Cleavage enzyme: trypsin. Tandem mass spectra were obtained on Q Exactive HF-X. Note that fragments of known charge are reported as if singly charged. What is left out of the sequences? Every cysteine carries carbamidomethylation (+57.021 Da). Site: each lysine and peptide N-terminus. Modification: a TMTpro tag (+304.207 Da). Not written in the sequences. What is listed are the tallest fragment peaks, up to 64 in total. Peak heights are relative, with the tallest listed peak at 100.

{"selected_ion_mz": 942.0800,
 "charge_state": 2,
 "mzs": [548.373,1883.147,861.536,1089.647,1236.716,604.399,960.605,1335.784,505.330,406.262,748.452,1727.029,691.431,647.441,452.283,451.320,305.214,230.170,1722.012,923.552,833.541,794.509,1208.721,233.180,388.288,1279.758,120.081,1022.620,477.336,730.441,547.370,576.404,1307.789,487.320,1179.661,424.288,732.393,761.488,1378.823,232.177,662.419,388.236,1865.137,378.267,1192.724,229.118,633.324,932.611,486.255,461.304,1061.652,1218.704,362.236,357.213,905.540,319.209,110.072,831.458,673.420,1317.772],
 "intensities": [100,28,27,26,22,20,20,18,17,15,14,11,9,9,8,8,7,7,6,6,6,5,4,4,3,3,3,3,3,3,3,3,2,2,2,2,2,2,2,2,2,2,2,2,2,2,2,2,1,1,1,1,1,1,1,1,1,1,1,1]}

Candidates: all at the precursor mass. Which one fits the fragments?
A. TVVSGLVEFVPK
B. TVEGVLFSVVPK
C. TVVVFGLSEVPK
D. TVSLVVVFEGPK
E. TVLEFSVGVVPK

A fits best. The matched b and y ions number 19 for A, 9 for B, 10 for C, 6 for D and 8 for E.

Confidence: secure, 99%
Annotation:
mz,ion
451.320,y1
548.373,y2
647.441,y3
794.509,y4
923.552,y5
1022.620,y6
1192.724,y8
1279.758,y9
1378.823,y10
406.262,b1
505.330,b2
604.399,b3
691.431,b4
748.452,b5
861.536,b6
960.605,b7
1089.647,b8
1236.716,b9
1335.784,b10
905.540,y5-18
487.320,b2-18
673.420,b4-18
730.441,b5-18
1218.704,b9-18
1317.772,b10-18
378.267,a1
477.336,a2
576.404,a3
833.541,a6
932.611,a7
1061.652,a8
1208.721,a9
1307.789,a10
1883.147,p
229.118,int. VE
357.213,int. VSGL
120.081,immonium F
305.214,cleaved tag